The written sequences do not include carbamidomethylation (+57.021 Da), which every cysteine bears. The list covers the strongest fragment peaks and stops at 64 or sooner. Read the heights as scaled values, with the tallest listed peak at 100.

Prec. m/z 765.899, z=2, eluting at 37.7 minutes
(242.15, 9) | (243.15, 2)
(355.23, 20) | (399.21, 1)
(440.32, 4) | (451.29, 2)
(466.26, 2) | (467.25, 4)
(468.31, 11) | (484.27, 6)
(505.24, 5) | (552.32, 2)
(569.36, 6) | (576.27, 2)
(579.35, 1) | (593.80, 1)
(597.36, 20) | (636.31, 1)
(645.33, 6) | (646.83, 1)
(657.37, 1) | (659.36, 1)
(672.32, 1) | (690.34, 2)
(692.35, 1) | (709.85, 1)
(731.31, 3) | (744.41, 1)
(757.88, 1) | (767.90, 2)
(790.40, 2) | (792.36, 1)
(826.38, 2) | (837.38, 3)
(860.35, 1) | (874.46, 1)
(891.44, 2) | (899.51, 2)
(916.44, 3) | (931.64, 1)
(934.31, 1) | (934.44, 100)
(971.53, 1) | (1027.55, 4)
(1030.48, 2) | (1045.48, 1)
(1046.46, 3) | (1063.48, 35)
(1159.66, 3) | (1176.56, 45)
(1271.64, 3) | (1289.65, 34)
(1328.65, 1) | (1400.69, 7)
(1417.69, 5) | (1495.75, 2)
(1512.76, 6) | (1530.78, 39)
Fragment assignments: b2 (242.15), b3 (355.23), a4 (440.32), b4-NH3 (451.29), b4 (468.31), internal QILE (484.27), y4 (505.24), a5 (569.36), y5 (576.27), b5-H2O (579.35), b5 (597.36), y11(2+) (645.33), internal PFNAWD (731.31), y7 (837.38), y8 (934.44), y9-NH3 (1046.46), y9 (1063.48), y10 (1176.56), y11-H2O (1271.64), y11 (1289.65), y12-NH3 (1400.69), y12 (1417.69), p (1530.78)
Sequence: LQILEPFNAWDGK 99%
Elemental formula: C72H107N17O20
Explained intensity: 85%
Cleavages seen: 8 of 12
From protein: Aconitate hydratase, mitochondrial (PDIGIT_LOCUS11642, A0A9W4UKW9)
Position in protein: 565-577
Residues the ladder does not order: F7-N8, W10-K13

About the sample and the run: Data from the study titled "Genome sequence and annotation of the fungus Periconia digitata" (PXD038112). Sample organism: Periconia digitata. Experimental condition: strain: Y3 (CNCM I-4278); material: mycelium. Digestion protease: trypsin. MS/MS acquired on timsTOF Pro.